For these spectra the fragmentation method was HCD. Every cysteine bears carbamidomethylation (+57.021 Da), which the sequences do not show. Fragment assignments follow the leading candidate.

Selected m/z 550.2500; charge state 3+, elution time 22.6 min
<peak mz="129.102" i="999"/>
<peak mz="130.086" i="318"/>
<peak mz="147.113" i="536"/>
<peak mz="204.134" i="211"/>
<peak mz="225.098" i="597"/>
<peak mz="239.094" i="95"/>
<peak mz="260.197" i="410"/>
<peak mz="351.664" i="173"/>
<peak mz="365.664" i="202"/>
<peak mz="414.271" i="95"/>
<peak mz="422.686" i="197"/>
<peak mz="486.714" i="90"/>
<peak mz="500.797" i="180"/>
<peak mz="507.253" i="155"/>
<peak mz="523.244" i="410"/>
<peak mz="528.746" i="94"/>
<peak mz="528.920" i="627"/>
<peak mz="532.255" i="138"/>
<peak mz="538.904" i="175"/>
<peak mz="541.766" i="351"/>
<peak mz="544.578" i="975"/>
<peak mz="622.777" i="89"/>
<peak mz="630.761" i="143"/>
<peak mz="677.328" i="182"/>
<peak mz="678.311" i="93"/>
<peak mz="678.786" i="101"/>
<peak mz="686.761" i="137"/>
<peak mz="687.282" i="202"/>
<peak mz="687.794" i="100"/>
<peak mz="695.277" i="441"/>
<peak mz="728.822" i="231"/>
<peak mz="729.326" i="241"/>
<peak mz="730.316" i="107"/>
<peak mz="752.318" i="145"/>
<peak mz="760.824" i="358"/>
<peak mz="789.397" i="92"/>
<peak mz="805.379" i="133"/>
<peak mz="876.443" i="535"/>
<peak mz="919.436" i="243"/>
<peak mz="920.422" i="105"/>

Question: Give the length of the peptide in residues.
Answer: 13 residues long.

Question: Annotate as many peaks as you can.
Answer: 147.113 -> y1 +K, 260.197 -> y2 +L, 677.328 -> y5 +CQE, 805.379 -> y6 +Q, 919.436 -> y7 +N, 528.746 -> y8^2 +H, 622.777 -> y10^2 +TS, 760.824 -> y12^2 +M(ox)E, 730.316 -> b6, 365.664 -> b6^2, 422.686 -> b7^2 +N, 486.714 -> b8^2 +Q, 630.761 -> b10^2 +CQ, 695.277 -> b11^2 +E, 129.102 -> y1-H2O, 130.086 -> y1-NH3, 678.311 -> y11-H2O^2, 678.786 -> y11-NH3^2, 728.822 -> y12-CH4SO^2, 752.318 -> y12-NH3^2, 686.761 -> b11-NH3^2, 528.920 -> precursor-CH4SO^3, 544.578 -> precursor-NH3^3, 225.098 -> internal SH, 729.326 -> y12-CH4SO^2 13C

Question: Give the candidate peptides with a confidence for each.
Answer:
1. KM(ox)ETSHNQCQELK (90%)

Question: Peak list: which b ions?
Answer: b6, b7, b8, b10 and b11.

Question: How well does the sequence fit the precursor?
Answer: Using the theoretical m/z of 550.2521, one obtains an error of -3.8 ppm.

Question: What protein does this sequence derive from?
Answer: CAP-Gly domain-containing linker protein 1 (CLIP1, P30622), residues 1014 to 1026.

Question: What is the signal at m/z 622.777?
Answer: Peak m/z 622.777 -> y10^2: the last 10 residues (TSHNQCQELK), charge 2+.